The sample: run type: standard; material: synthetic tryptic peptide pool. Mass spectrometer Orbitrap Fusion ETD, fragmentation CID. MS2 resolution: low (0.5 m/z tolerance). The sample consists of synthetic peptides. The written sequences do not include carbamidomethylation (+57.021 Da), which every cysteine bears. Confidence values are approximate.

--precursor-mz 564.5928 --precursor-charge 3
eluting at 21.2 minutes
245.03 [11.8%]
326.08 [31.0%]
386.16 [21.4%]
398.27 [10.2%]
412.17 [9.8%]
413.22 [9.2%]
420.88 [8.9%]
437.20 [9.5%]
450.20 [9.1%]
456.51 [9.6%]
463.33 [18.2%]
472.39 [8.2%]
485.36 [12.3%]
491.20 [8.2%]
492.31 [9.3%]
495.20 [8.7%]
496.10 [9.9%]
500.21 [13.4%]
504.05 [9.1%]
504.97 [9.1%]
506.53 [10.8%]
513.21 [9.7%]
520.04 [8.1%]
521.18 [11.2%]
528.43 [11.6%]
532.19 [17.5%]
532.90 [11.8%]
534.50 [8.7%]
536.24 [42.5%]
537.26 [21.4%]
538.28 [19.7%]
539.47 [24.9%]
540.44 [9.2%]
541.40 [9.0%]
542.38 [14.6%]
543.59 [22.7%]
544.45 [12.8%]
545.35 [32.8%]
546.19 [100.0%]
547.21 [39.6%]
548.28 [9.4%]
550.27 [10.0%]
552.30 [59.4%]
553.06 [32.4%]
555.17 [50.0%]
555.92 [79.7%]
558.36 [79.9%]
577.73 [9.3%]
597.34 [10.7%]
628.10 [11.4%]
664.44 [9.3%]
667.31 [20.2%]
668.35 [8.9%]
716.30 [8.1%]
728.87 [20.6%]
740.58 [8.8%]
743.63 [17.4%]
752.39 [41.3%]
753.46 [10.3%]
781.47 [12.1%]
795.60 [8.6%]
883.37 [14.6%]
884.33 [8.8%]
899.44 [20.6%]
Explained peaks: 437.20 = y3, 667.31 = y5, 752.39 = y12(2+), 420.88 = b7(2+), 513.21 = b9(2+), 577.73 = b10(2+), 668.35 = y5 isotope
Assignment: TSSTHYYGQETYVR
Certainty: 90%
PTMs: none
Precursor error: -1.3 ppm
Matched intensity: 9%
Bonds covered: 5 of 13
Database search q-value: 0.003
Precursor neutral mass: 1690.757 Da
Cleavage: one end was not made by the enzyme
Residues whose order the peaks leave open: T1-S2, S3-Y7, G8-Q9, Y12-R14